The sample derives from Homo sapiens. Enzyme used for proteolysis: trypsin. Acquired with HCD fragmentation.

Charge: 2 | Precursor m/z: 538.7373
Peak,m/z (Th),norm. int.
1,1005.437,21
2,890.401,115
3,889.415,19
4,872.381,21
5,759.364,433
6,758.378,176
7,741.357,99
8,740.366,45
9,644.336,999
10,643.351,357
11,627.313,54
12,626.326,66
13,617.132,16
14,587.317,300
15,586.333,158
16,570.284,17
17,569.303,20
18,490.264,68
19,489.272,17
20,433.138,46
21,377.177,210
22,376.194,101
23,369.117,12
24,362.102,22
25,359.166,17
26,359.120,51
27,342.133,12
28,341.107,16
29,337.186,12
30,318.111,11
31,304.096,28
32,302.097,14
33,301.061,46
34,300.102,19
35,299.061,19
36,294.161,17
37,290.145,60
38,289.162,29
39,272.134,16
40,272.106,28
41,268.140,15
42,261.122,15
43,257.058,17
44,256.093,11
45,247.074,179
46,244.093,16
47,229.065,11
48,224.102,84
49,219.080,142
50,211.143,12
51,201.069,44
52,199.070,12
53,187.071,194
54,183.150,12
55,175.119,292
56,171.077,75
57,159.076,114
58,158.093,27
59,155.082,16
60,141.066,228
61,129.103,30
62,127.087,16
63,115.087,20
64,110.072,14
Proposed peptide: ADMDGPLSN[Deamidated]R, 0.99
Mods: deamidation on N9 | Formula: C42H69N13O18S | Monoisotopic mass: 1075.4604 Da | Intensity explained: 68% | Protein: LIM/homeobox protein Lhx6 (LHX6, Q9UPM6) | Protein's organism: Homo sapiens | Residues whose order the peaks leave open: none
Ions assigned: 127.087 internal-GP-CO | 155.082 internal-GP | 158.093 y1-NH3 | 159.076 a2 | 175.119 y1 | 183.150 internal-PL-CO | 187.071 b2 | 211.143 internal-PL | 219.080 internal-DM-CO | 247.074 internal-DM | 272.134 y2-H2O | 290.145 y2 | 294.161 y5++ | 300.102 b3-H2O | 304.096 internal-MDG | 318.111 b3 | 359.166 y3-H2O | 362.102 internal-DMD | 377.177 y3 | 433.138 b4 | 490.264 y4 | 569.303 y5-H2O | 570.284 y5-NH3 | 587.317 y5 | 626.326 y6-H2O | 627.313 y6-NH3 | 644.336 y6 | 741.357 y7-H2O | 759.364 y7 | 890.401 y8 | 1005.437 y9